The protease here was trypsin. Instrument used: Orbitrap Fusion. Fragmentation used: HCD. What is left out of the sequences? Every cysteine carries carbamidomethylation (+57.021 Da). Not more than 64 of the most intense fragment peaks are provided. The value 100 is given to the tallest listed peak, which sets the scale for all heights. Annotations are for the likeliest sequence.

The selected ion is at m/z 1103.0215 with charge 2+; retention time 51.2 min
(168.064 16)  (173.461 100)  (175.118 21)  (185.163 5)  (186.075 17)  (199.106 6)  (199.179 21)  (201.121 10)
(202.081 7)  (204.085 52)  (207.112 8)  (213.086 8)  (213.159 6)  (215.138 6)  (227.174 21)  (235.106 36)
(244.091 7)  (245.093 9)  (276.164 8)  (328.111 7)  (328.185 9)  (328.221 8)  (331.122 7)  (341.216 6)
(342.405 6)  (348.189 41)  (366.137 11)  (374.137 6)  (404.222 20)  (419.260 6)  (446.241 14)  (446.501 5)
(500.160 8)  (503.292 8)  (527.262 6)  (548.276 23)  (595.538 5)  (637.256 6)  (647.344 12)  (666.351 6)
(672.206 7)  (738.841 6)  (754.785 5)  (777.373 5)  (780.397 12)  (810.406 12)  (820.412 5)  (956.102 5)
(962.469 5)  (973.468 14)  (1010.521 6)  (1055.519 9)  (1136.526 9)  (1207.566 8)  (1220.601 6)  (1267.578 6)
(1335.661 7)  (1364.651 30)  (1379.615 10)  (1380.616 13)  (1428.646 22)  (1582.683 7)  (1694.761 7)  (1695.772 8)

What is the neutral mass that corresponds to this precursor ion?
2204.028 Da, the result of (m/z minus 1.00728) times 2.

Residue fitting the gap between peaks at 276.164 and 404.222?
For a gap of 128.058, the match is glutamine (Q), with residue mass 128.059.

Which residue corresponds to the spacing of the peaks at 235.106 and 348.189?
A gap of 113.083 fits leucine or isoleucine (L/I), residue mass 113.084.

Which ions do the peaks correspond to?
y1 +R at 175.118, y2 +T at 276.164, y3 +Q at 404.222, y4 +V at 503.292, y5 +Y at 666.351, y6 +N at 780.397, y9 +GAF at 1055.519, y12 +PM[Oxidation]E at 1428.646, b2 +AY at 235.106, b3 +L at 348.189, b7 at 777.373, y12-CH4SO at 1364.651, y15-CH4SO at 1694.761, a2 at 207.112, int SNE at 331.122, int EPM[Oxidation] at 374.137, y15-CH4SO isotope at 1695.772

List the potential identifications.
  AYLVSNEPM[Oxidation]EGAFNYVQTR [firm, 99%]

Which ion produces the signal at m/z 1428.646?
m/z 1428.646: y12, the last 12 residues (PMEGAFNYVQTR), charge 1+.